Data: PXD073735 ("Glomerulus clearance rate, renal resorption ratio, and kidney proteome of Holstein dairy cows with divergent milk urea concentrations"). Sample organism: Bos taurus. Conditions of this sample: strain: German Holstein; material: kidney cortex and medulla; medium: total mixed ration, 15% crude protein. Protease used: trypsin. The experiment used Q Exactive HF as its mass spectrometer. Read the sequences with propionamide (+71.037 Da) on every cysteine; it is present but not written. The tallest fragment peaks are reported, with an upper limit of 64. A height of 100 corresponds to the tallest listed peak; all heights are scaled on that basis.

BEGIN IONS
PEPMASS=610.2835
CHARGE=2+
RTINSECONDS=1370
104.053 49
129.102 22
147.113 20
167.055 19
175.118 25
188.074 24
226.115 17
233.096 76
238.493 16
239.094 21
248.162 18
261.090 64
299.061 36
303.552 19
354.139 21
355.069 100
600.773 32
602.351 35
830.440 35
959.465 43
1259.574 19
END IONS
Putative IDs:
1) MEEGGNPGSLTK - 90%
Precursor mass error: -2.1 ppm; Backbone bonds with an ion: 5 of 11; Taxon: Bos taurus; Stretches of unproven order: M1-E2, G4-N6, P7-L10
Explained peaks:
233.096	a2
261.090	b2
104.053	immonium M
959.465	y10
830.440	y9
602.351	y6
129.102	y1-H2O
147.113	y1
248.162	y2